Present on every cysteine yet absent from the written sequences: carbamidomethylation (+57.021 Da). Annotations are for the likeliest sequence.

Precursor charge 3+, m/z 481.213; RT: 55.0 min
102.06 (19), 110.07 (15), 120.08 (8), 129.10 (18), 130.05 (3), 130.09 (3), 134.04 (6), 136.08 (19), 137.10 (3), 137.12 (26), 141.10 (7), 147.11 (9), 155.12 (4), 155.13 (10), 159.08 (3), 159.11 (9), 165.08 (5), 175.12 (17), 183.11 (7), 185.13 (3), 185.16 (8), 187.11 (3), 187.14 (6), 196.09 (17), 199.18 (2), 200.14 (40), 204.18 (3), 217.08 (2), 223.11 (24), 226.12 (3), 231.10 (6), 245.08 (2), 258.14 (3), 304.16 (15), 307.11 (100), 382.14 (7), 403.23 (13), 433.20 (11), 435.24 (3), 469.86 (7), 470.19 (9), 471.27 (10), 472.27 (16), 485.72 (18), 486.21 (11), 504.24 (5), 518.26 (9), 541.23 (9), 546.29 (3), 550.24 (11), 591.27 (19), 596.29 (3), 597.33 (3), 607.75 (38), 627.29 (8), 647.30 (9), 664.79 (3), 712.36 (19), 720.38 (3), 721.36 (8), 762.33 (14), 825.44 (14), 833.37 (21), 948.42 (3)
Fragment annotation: {"y1 +R": 175.12, "y2 +E": 304.16, "y3 +V": 403.23, "y4 +D": 518.26, "y5 +E": 647.30, "y6 +N[Deamidated]": 762.33, "y7 +A": 833.37, "y8++ +H": 485.72, "y9++ +E": 550.24, "y10++ +D": 607.75, "y9-H2O++": 541.23, "a2": 200.14, "int(DEH)": 382.14, "imm E": 102.06, "imm H": 110.07}
Putative IDs: {"NIDEHAN[Deamidated]EDVER": "99%"}
Modified residues: deamidation on N7
Formula: C57H88N18O26
Protein match: Ras-related protein Rab-10 (RAB10, P61026)
Organism: Homo sapiens
Neutral mass: 1440.617 Da

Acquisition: Sample source (organism): Homo sapiens. Enzyme: trypsin. Fragmentation method: HCD.